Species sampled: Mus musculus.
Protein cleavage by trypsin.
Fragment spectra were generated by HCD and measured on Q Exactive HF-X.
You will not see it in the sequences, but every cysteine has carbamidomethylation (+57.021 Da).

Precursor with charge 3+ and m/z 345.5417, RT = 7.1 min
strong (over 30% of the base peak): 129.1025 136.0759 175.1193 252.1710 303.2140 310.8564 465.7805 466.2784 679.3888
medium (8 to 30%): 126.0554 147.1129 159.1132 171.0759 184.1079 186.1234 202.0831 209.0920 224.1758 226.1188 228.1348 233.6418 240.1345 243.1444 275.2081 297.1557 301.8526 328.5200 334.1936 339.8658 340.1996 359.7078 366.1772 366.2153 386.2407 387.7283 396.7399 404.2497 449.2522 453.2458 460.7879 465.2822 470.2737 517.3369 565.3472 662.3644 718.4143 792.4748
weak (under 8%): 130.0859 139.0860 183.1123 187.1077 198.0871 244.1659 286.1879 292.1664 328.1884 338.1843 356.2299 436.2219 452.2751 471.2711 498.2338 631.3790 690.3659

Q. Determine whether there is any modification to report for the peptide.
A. No, there is none to report.

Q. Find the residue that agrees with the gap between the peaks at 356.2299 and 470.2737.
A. A residue mass of 114.0429, that of asparagine (N), matches the observed gap of 114.0438.

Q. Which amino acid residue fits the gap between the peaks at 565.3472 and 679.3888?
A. The residue mass of asparagine (N) is 114.0429, which matches the gap of 114.0416.

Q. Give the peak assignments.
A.
466.28,y3
136.08,immonium Y
175.12,y1
679.39,y5
303.21,y2
396.74,y6^2+
565.35,y4
460.79,y7^2+
340.20,y5^2+
339.87,parent-17^3+
470.27,b4
453.25,b4-17
228.13,internal IN
226.12,b2-17
449.25,y3-17
662.36,y5-17
792.47,y6
243.14,b2
233.64,y3^2+
356.23,b3
452.28,y7-17^2+
286.19,y2-17
292.17,internal YK

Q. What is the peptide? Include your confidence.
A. {"NKINVYKR": "very high, 99%"}

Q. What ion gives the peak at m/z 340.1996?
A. The ion y5^2+ accounts for m/z 340.1996: the last 5 residues (NVYKR), charge 2+.

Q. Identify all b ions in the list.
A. b2, b3 and b4.

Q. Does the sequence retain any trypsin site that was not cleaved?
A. 2 left uncut: after K2 and K7.

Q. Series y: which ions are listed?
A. y1, y2, y3, y4, y5, y6 and y7.